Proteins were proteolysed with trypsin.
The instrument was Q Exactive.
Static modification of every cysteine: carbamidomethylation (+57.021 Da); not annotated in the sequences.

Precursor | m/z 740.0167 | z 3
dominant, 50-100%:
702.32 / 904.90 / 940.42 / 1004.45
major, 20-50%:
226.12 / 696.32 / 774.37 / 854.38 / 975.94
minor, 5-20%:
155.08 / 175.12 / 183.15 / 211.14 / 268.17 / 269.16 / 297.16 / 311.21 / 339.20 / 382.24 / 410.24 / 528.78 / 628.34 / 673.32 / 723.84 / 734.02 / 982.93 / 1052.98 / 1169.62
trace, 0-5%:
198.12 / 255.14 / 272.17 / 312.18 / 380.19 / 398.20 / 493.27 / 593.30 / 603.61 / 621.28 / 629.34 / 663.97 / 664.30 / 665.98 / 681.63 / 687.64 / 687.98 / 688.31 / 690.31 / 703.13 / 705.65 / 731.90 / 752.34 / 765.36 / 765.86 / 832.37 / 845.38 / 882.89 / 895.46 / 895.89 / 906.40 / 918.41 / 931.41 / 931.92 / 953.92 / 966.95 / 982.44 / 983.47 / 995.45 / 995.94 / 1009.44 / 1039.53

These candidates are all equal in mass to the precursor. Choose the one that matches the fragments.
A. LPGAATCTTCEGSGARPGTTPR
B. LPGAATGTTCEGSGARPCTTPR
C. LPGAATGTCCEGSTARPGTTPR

The answer is LPGAATCTTCEGSGARPGTTPR, option A.

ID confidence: 99%
Assignments:
mz,ion
155.08,internal PG
175.12,y1
183.15,a2
211.14,b2
226.12,internal PGA
255.14,y2-NH3
268.17,b3
272.17,y2
297.16,internal PGAA
311.21,a4
339.20,b4
382.24,a5
398.20,internal PGAAT
410.24,b5
493.27,b6-H2O
528.78,y11^2
593.30,y12^2
628.34,y6
673.32,y13^2
702.32,y21^3
723.84,y14^2
734.02,p-H2O^3
765.36,y15-H2O^2
765.86,y15-NH3^2
774.37,y15^2
845.38,y16-H2O^2
854.38,y16^2
904.90,y17^2
931.41,y18-H2O^2
931.92,y18-NH3^2
940.42,y18^2
975.94,y19^2
995.45,y20-H2O^2
995.94,y20-NH3^2
1004.45,y20^2
1039.53,y11-NH3
1052.98,y21^2